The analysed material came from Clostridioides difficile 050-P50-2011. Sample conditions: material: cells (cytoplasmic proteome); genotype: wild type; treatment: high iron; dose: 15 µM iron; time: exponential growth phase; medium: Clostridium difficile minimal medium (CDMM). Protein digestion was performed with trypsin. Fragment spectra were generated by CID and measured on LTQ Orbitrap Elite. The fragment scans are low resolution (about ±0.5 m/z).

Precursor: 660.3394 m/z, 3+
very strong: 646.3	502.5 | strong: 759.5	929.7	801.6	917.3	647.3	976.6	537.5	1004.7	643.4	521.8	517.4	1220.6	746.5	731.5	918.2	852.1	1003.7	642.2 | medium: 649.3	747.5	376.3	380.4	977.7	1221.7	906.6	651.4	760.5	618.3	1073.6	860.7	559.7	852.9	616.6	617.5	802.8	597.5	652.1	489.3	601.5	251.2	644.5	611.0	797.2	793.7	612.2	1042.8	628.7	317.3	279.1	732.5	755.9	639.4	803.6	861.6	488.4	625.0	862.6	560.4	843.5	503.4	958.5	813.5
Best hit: IYVIEENDPFIEEQIK (almost certain, 99%)
Modified residues: none | Precursor error: +1.4 ppm | Cleavages seen: 10 of 15 | Protein match: Indolepyruvate oxidoreductase subunit IorA (iorA, A0AAX3GY19) | Measured neutral mass: 1977.996 Da
Identified fragments: 517.4 y4+, 646.3 y5+, 759.5 y6+, 380.4 y6++, 906.6 y7+, 1003.7 y8+, 502.5 y8++, 852.1 y14++, 376.3 b3+, 489.3 b4+, 976.6 b8+, 1073.6 b9+, 537.5 b9++, 1220.6 b10+, 611.0 b10++, 860.7 b14++, 917.3 b15++, 647.3 y5+ isotope, 760.5 y6+ isotope, 977.7 b8+ isotope, 1221.7 b10+ isotope